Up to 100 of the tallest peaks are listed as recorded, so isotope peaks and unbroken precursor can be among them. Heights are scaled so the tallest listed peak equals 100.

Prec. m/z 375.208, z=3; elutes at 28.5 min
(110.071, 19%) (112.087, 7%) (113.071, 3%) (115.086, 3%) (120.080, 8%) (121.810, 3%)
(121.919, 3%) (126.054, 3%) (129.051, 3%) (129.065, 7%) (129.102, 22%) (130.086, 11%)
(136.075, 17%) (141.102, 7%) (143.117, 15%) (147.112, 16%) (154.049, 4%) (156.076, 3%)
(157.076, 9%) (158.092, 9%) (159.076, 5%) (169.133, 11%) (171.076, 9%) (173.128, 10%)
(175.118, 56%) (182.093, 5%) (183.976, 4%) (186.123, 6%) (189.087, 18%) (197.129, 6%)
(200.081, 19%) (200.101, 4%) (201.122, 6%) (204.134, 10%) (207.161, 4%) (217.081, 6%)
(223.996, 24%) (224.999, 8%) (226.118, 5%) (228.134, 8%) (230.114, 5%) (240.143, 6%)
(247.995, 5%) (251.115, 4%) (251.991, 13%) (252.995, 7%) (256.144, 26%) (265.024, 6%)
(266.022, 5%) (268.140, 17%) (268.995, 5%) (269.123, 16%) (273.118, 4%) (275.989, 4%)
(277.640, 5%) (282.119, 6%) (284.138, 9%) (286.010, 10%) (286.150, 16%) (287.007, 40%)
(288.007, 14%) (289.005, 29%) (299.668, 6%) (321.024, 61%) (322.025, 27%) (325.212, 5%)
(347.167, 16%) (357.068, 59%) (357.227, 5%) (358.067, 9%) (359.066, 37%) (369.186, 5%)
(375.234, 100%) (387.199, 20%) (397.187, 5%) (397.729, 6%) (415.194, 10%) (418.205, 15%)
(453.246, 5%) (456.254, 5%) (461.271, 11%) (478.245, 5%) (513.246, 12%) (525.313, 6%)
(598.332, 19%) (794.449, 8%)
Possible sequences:
* LSEPVHGSIGK (confidence 0.90)
Modified residues: none
Theoretical neutral mass: 1122.6033 Da
Share of listed intensity explained: 14%
Bond coverage: 6 of 10
Precursor neutral mass: 1122.602 Da
Residues the ladder does not order: L1-S2, P4-V5, G7-I9
Identified fragments: 129.102: y1-H2O, 110.071: Imm-H, 598.332: y6, 147.112: y1, 461.271: y5, 130.086: y1-NH3, 204.134: y2, 173.128: a2, 794.449: y8, 299.668: y6++, 186.123: y2-H2O, 397.729: y8++, 201.122: b2, 453.246: y9-H2O++

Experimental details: organism=Arabidopsis thaliana. The study asks how blue light intensity reaches the Arabidopsis circadian clock, showing that CRY2 binds the clock protein PRR9 and limits its phosphorylation. Immunoprecipitation-mass spectrometry of PRR9-GFP from blue-light-exposed transgenic seedlings, in biological replicates, was used to map in vivo PRR9 phosphorylation sites. Sample conditions: genotype: PRR9:PRR9-GFP transgenic; material: seedlings; treatment: blue light 40 µmol m-2 s-1; time: 5 h blue light from ZT0 (ZT5); medium: MS medium with 3% sucrose; extract: GFP-Trap immunoprecipitation of PRR9-GFP, on-bead trypsin digest. Digestion enzyme: trypsin. Data were collected with HCD fragmentation on Orbitrap Fusion Lumos.